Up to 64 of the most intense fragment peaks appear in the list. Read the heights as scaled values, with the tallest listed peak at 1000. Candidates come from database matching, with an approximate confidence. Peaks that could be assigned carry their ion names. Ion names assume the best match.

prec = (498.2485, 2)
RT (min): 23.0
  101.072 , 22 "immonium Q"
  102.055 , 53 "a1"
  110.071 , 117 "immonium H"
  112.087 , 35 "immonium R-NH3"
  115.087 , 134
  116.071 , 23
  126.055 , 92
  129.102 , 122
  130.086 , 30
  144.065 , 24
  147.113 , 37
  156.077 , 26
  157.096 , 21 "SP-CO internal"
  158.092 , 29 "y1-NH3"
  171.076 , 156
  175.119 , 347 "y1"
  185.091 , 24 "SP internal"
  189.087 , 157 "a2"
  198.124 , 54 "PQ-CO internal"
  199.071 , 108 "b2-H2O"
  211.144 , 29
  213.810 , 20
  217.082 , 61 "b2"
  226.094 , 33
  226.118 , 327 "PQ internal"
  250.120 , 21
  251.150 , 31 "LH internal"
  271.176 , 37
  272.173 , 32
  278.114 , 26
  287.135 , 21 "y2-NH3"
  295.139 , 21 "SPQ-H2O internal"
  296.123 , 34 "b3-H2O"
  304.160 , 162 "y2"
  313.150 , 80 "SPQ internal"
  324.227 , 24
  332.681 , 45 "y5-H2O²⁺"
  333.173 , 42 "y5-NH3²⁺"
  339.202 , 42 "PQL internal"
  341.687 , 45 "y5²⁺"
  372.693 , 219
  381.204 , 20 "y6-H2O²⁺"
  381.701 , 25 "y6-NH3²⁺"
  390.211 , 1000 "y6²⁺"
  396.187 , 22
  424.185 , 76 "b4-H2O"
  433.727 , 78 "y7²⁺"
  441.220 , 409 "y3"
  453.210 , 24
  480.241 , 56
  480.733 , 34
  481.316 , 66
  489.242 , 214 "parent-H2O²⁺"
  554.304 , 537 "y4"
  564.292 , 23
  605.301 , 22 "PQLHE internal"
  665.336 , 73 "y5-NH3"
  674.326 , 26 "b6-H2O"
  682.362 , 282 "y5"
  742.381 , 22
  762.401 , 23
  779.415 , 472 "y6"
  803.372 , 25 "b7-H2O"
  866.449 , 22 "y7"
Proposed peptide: ESPQLHER
Reliability: near certain
Elemental formula: C41H66N14O15
Calculated monoisotopic mass: 994.4832 Da
Precursor mass error: -0.8 ppm
Bonds covered: 7 of 7
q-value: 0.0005
Protein: Junctophilin-2 (Jph2, Q9ET78)
Position in protein: 461-468
Organism: Mus musculus
Order not shown by the fragments: none

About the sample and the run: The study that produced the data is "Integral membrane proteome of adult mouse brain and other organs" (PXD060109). Species of origin: Mus musculus. Sample details: genotype: wild type; material: heart; extract: integral membrane fraction (carbonate-extracted); time: adult. The proteins underwent trypsin digestion.